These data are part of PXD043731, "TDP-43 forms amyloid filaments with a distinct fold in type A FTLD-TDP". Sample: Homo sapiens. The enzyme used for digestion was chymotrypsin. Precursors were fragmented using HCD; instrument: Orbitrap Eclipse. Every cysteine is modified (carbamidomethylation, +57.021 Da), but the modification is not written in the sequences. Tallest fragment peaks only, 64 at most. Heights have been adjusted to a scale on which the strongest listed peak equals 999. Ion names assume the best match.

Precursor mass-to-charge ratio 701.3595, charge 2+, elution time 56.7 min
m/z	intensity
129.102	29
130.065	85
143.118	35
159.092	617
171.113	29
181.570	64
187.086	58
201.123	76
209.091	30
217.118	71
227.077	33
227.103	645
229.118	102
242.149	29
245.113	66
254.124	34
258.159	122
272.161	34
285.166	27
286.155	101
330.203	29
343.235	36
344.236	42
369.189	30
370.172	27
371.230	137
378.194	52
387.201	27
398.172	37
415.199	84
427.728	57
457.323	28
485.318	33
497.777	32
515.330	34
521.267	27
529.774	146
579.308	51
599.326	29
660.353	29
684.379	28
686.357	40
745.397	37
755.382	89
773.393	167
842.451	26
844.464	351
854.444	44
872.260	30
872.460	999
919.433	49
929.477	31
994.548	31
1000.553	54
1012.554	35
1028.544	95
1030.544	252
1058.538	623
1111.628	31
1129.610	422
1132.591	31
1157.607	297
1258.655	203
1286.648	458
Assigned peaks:
872.460  b9
227.103  y2-H2O
1058.538  b10
159.092  imm W
1286.648  b12
1129.610  a11
844.464  a9
1157.607  b11
1030.544  a10
1258.655  a12
773.393  b8
529.774  b10²⁺
258.159  int. VW-CO
229.118  int. VE
286.155  int. VW
755.382  b8-H2O
415.199  int. WVE
201.123  int. VT
245.113  y2
427.728  b9-H2O²⁺
378.194  b8-H2O²⁺
579.308  b11²⁺
854.444  b9-H2O
686.357  b7
745.397  a8
599.326  b6
387.201  b8²⁺
285.166  b3
Leading candidate: GARVTNSSVWVEP
Match confidence: very strong, 99%
Chemical formula: C61H96N18O20 | Monoisotopic mass: 1400.7048 Da | Mass error: -0.3 ppm | Backbone bonds with an ion: 8 of 12 | Protein's organism: Homo sapiens | Residues whose order the peaks leave open: G1-R3, V4-N6